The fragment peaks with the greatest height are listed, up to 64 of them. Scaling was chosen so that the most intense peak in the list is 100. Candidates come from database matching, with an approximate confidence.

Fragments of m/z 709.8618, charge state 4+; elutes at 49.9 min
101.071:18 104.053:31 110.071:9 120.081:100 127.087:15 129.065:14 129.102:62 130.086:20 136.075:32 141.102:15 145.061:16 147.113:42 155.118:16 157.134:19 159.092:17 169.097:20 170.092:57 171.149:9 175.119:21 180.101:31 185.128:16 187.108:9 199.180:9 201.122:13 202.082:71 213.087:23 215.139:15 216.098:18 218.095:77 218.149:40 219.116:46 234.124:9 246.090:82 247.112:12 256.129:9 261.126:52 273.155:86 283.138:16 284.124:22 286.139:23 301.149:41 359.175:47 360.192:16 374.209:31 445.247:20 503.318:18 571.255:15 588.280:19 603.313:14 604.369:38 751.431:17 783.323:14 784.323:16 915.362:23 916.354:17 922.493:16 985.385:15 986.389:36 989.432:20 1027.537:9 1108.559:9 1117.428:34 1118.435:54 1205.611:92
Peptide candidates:
* NMITGASQADVALIM[Oxidation]VPADGNFTTAIAK (prob. 90%)
Explained intensity: 50%
Bonds covered: 12 of 27
Stretches of unproven order: N1-M2, T4-A6, S7-D10, V11-V16, A18-D19, G20-N21, T24-I26
Fragment annotation: [(147.113, "y1"), (218.149, "y2"), (503.318, "y5"), (604.369, "y6"), (751.431, "y7"), (922.493, "y9"), (1108.559, "y11"), (1205.611, "y12"), (603.313, "y12^2+"), (246.090, "b2"), (359.175, "b3"), (588.280, "b6"), (989.432, "b10"), (129.102, "y1-H2O"), (130.086, "y1-NH3"), (201.122, "y2-NH3"), (571.255, "b6-NH3"), (218.095, "a2"), (216.098, "int GAS"), (284.124, "int PAD"), (286.139, "int ADV"), (360.192, "int IM[Oxidation]V"), (374.209, "int LIM[Oxidation]"), (445.247, "int ALIM[Oxidation]"), (101.071, "immonium Q"), (104.053, "immonium M"), (120.081, "immonium F")]

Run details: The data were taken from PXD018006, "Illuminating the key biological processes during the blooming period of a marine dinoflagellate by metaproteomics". Organism of origin: Prorocentrum donghaiense. Experimental condition: material: cells (field phytoplankton); setting: coastal sea, dinoflagellate bloom area; extract: tryptic peptides, high-pH reversed-phase fraction. Digestion was done with trypsin. The mass spectrometer used was Q Exactive HF, with HCD as the fragmentation method.